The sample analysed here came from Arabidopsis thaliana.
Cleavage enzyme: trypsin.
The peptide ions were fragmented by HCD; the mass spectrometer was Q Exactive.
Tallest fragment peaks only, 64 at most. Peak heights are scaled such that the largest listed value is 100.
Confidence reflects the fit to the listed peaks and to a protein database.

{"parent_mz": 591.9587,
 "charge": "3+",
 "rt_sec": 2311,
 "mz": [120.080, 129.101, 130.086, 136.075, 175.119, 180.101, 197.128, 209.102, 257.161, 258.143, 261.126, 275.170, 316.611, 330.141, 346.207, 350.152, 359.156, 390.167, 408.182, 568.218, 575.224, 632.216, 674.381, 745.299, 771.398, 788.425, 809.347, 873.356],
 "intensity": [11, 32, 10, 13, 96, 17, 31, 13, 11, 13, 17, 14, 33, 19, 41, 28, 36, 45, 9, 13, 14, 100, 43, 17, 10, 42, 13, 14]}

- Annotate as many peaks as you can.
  {"y2 +QK": 275.170, "y3 +A": 346.207, "y7": 674.381, "y8 +N": 788.425, "b2 +AH": 209.102, "b5 +M[+15.9949]M[+15.9949]E": 632.216, "b5 2+": 316.611, "b6 +I": 745.299, "b7 +Q": 873.356, "y1-H2O": 129.101, "y1-NH3": 130.086, "y2-H2O": 257.161, "y2-NH3": 258.143, "y8-NH3": 771.398, "b5-CH4SO": 568.218, "internal-NGGT": 330.141, "internal-M[+15.9949]EI": 390.167}

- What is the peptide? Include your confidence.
  1. AHM[+15.9949]M[+15.9949]EIQINGGTIAQK: 0.99

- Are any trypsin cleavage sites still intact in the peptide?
  Count: 0.